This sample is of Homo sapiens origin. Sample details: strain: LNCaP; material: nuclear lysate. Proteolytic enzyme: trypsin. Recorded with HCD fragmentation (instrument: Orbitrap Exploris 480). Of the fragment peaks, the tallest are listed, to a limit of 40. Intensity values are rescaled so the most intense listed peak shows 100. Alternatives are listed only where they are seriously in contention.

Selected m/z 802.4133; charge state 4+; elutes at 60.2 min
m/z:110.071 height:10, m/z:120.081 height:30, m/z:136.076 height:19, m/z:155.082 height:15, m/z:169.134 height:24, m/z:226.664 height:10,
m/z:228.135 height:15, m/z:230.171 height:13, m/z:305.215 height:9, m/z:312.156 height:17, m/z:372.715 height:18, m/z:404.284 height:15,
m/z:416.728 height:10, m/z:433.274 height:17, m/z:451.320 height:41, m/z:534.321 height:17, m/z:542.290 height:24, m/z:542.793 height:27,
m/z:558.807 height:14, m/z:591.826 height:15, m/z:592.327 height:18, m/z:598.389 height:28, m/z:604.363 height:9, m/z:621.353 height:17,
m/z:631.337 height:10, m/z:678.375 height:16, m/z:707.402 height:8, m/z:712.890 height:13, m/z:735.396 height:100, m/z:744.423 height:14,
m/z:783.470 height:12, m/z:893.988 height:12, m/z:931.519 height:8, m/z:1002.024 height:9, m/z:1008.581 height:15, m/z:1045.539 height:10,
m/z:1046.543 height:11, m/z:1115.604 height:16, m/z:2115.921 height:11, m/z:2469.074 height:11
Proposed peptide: (tmtpro)-QTSGGPVDASSEYQQELERELFK(tmtpro) [near certain, 99%]
Theoretical neutral mass: 3205.6388 Da | Precursor mass error: -4.6 ppm | Bond coverage: 12 of 22 | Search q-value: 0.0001 | From protein: ATP synthase peripheral stalk subunit F6, mitochondrial (ATP5PF, P18859) | Protein's organism: Homo sapiens | Order taken from the database: P6-V7, S11-E12, Y13-L21
Interpreted peaks:
imm(F) 120.081
imm(Y) 136.076
internal GP 155.082
cleaved tag 305.215
internal PVD 312.156
b1 433.274
y1 451.320
b2 534.321
y2 598.389
b3 621.353
b4 678.375
a5 707.402
b5 735.396
y11++ 893.988
b7 931.519
y13++ 1002.024
y14++ 1045.539
b8 1046.543